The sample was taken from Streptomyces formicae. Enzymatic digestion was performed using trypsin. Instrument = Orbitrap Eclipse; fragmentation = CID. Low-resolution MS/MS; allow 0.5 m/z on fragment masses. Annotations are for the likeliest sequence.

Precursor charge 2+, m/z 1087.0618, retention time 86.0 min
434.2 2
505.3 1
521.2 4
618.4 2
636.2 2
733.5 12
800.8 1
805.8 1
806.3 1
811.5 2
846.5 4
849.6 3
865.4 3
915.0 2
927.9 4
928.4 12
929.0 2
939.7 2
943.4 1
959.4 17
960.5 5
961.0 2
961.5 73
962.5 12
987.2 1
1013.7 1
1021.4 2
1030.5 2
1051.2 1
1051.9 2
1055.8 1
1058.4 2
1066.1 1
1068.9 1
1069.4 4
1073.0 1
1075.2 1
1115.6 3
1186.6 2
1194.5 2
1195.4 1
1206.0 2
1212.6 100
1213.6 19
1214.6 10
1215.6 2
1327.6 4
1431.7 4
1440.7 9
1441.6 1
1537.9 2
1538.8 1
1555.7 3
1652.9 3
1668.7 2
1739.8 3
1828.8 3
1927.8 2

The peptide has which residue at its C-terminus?
That is arginine (R).

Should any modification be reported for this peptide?
The answer is yes: a TMTpro tag on the N-terminus and carbamidomethylation on C14.

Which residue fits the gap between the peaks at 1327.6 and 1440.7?
Difference 113.1, in line with leucine or isoleucine (L/I) (residue mass 113.1).

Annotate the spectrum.
- 521.2: y4
- 636.2: y5
- 959.4: y8
- 1212.6: y11
- 1327.6: y12
- 1440.7: y13
- 1555.7: y14
- 1739.8: y16
- 434.2: b1
- 505.3: b2
- 618.4: b3
- 733.5: b4
- 846.5: b5
- 961.5: b6
- 1537.9: b12
- 1652.9: b13
- 1927.8: b15
- 943.4: b6-H2O
- 1030.5: a7
- 1186.6: a9
- 960.5: y8 isotope
- 962.5: b6 isotope
- 1213.6: y11 isotope
- 1441.6: y13 isotope
- 1538.8: b12 isotope

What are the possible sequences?
[+304.2071]-EALDLDPGVPLIDC[+57.0215]DAR
Estimated confidence: 0.99

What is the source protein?
ATP/GTP-binding protein (KY5_3594, A0A291QAG4), residues 172 to 188.